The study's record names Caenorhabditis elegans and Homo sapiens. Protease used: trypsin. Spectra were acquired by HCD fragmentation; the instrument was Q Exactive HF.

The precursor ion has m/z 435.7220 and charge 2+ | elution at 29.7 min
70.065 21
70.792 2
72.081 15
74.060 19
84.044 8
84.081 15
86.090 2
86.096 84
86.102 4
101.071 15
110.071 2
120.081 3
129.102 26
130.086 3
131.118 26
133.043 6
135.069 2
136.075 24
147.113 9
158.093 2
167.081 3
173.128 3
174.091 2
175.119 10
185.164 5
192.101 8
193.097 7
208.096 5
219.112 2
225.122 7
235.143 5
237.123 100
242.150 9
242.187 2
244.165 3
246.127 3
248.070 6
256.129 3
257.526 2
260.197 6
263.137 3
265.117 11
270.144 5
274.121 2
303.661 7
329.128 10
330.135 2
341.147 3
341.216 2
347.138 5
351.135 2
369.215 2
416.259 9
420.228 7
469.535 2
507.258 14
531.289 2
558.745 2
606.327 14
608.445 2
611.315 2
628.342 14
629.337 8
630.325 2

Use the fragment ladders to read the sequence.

The 2+ precursor ion, m/z 435.7220, has neutral mass 869.429 Da.

y ions, from the C-terminus, starting at water plus a proton (19.018):
y1 147.113: +128.095 = K
y2 260.197: +113.084 = L/I
y3 420.228: +160.031 = C(+57.02)
y4 507.258: +87.030 = S
y5 606.327: +99.069 = V
The gap from the last y ion to the whole peptide (MH+) is 264.11, which corresponds to possibly T + Y (order not shown)

Result: (264.11 Da)VSC(cam)LK, incomplete where a mass is shown. L = Leu or Ile.

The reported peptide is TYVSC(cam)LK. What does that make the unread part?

TY accounts for the 264.11 gap (calc. 264.111).
Peptide mass: 869.432 Da (calculated).

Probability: 99%
Peak assignments: 147.11 is y1 | 260.20 is y2 | 420.23 is y3 | 507.26 is y4 | 606.33 is y5 | 265.12 is b2 | 129.10 is y1-H2O | 130.09 is y1-NH3 | 242.19 is y2-H2O | 74.06 is a1 | 237.12 is a2 | 235.14 is internal YV-CO | 246.13 is internal C(cam)L-CO | 248.07 is internal SC(cam) | 263.14 is internal YV | 274.12 is internal C(cam)L | 329.13 is internal VSC(cam)-H2O | 347.14 is internal VSC(cam) | 72.08 is imm V | 84.08 is imm K-NH3 | 86.10 is imm L/I | 133.04 is imm C(cam) | 136.08 is imm Y